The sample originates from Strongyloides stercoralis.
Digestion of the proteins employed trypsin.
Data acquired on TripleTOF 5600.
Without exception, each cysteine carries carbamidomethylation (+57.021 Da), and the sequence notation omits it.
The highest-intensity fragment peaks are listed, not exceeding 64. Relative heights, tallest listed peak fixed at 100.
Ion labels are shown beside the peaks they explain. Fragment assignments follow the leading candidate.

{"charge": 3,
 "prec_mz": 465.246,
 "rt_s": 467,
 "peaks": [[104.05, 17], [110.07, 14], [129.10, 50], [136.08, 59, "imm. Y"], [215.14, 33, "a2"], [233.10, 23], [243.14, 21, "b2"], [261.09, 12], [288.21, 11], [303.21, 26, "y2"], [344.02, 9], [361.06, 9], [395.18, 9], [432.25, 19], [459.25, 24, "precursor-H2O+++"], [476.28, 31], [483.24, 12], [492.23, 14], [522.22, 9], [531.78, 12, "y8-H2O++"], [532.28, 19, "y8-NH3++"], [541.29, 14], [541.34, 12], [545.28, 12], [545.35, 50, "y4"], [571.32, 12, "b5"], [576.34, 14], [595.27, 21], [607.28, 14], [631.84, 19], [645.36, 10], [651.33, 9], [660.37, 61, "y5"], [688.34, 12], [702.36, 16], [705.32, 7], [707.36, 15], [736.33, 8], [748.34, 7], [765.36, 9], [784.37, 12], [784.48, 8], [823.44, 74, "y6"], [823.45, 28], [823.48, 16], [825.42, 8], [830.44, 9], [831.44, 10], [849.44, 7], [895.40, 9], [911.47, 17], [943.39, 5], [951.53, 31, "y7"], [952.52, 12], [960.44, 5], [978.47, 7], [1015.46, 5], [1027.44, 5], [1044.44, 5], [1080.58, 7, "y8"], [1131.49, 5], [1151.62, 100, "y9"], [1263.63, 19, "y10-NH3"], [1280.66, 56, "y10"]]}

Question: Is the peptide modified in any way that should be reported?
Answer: No reportable modification.

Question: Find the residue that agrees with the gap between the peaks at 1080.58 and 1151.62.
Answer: gap=71.04; residue=alanine (A); residue mass=71.04

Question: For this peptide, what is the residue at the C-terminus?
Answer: Arginine (R).

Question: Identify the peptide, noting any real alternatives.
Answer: LEAEKYDLEKR 90%

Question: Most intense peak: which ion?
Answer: m/z: 1151.62 | Ion: y9 | Description: the last 9 residues (AEKYDLEKR), charge 1+

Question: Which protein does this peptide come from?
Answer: Troponin T (A0A913HB44), residues 261 to 271; number of other genes with the same peptide: 1.

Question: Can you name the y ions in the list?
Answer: y2, y4, y5, y6, y7, y8, y9 and y10.